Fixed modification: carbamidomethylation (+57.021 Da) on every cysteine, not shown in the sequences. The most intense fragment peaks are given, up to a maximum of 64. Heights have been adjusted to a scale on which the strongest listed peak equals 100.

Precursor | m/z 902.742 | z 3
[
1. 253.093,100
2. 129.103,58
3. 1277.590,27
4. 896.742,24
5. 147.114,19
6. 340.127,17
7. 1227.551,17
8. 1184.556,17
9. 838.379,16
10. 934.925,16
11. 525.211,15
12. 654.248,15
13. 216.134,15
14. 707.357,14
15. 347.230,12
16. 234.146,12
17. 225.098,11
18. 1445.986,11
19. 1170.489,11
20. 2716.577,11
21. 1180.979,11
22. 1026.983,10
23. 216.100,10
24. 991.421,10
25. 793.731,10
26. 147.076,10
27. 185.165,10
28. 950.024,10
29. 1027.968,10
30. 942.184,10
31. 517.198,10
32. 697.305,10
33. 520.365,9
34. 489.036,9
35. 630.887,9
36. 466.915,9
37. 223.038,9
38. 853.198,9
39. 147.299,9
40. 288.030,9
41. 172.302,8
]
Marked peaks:
253.093	b(2)
129.103	y(1)-18
1277.590	y(12)
896.742	prec-18^3+
147.114	y(1)
340.127	b(3)
1227.551	y(24)^2+
838.379	b(8)
934.925	b(18)^2+
525.211	b(5)
654.248	b(6)
216.134	y(2)-18
707.357	y(7)
347.230	y(3)
234.146	y(2)
225.098	a(2)
1026.983	y(20)^2+
991.421	b(19)-18^2+
Peptide call: DHSNAELADSSSSKPDNLMGSTDLSK
Probability correct: 90%
Modifications: none
Formula: C108H176N32O47S
Monoisotopic mass: 2705.2086 Da
Cleavages seen: 11 of 25
Measured neutral mass: 2705.204 Da
Residues the ladder does not order: D1-H2, N4-A5, L7-A8, D9-K14, P15-L18, G20-D23

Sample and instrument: The sample was sourced from Marchantia polymorpha. Proteins were digested with trypsin. Recorded with HCD fragmentation (instrument: Q Exactive).